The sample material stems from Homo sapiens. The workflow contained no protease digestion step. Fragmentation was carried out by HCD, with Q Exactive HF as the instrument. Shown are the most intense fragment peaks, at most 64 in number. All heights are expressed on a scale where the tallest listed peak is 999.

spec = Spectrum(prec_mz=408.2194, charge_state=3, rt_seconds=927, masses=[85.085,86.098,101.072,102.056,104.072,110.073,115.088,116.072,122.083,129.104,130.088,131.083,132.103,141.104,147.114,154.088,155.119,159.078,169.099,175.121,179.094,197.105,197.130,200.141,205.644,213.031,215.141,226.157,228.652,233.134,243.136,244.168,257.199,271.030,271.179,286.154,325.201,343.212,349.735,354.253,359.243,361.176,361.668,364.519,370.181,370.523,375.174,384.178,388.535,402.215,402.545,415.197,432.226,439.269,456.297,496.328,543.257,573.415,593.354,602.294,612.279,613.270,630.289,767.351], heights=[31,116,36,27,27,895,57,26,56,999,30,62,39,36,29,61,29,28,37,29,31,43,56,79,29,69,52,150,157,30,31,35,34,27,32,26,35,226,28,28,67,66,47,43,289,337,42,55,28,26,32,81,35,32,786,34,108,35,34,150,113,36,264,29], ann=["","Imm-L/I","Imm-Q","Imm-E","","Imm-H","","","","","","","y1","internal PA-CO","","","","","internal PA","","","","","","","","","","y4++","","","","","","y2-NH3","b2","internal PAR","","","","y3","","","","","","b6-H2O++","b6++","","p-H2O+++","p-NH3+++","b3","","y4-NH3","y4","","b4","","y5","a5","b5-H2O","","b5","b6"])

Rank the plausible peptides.
REEQSHPARL
How sure: 99%

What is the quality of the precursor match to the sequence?
Theory gives m/z 408.2144; the error is then +12.2 ppm.